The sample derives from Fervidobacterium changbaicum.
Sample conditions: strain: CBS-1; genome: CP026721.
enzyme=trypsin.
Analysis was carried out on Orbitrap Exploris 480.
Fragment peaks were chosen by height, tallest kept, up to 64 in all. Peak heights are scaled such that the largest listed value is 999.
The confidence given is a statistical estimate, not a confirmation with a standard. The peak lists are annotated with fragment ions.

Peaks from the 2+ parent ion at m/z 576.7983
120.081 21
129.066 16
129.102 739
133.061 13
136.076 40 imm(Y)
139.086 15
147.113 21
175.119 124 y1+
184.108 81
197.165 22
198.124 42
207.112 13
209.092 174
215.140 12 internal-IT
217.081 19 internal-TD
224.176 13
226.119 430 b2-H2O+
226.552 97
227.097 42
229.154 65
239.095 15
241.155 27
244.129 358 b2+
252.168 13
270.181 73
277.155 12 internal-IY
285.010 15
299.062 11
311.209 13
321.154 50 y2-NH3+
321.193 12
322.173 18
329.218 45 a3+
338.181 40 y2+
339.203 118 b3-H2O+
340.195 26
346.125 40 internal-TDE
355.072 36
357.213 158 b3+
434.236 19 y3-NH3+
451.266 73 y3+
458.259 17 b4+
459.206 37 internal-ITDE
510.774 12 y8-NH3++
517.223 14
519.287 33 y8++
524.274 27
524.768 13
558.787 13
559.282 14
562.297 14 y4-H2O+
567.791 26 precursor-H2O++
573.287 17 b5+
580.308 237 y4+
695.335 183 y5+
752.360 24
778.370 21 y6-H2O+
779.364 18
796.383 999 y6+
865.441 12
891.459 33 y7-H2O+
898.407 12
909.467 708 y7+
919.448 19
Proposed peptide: DKITDEIYR
Estimated confidence: 99%
PTMs: none
Elemental formula: C50H81N13O18
Calculated mass: 1151.5823 Da
Mass error: -0.2 ppm
Explained intensity: 68%
Bond coverage: 8 of 8
Source protein: Aldo/keto reductase (CBS1_02535, A0ABX5QQV1)
Taxon: Fervidobacterium changbaicum
Observed mass: 1151.582 Da
Order taken from the database: none